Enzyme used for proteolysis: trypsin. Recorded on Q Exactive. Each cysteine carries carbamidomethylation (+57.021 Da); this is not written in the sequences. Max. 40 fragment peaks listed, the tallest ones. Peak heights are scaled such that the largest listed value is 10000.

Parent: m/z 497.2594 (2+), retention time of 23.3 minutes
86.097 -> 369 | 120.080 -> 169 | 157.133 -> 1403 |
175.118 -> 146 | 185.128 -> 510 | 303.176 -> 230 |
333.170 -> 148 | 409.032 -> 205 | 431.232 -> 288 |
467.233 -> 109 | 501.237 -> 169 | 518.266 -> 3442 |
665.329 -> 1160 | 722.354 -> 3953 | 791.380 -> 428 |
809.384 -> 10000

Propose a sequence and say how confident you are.
ALSGFSQQR, 99%

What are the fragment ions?
m/z 86.097: immonium L/I
m/z 120.080: immonium F
m/z 157.133: a2
m/z 175.118: y1
m/z 185.128: b2
m/z 303.176: y2
m/z 333.170: y5(2+)
m/z 431.232: y3
m/z 501.237: y4-17
m/z 518.266: y4
m/z 665.329: y5
m/z 722.354: y6
m/z 791.380: y7-18
m/z 809.384: y7

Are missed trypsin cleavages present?
There are none.